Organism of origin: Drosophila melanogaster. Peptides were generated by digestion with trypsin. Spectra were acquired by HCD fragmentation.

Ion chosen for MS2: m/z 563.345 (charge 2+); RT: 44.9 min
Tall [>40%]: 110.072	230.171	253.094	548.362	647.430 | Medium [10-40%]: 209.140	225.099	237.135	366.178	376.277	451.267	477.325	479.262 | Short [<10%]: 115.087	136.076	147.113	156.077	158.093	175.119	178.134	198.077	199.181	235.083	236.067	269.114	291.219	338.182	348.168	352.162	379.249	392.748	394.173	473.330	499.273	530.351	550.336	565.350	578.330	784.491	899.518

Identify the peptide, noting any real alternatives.
ILDHVATK[TMT6plex]
Est. probability: 0.99
Competing matches: nothing close

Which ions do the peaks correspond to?
mz,ion
110.07,Imm-H
199.18,a2
209.14,int. HV-CO
225.10,int. DH-CO
230.17,cleaved tag
237.14,int. HV
253.09,int. DH
352.16,int. DHV
366.18,int. LDH
376.28,y1
392.75,y5++
451.27,a4
477.33,y2
479.26,b4
530.35,y3-H2O
548.36,y3
550.34,a5
578.33,b5
647.43,y4
784.49,y5
899.52,y6

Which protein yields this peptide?
LD36501p (CC4, Q9VX35), residues 238 to 245; number of other genes with the same peptide: 1.

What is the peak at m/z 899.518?
Peak m/z 899.518 -> y6: the last 6 residues (DHVATK), charge 1+.

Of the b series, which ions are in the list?
b4 and b5.

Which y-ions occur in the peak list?
y1, y2, y3, y4, y5 and y6.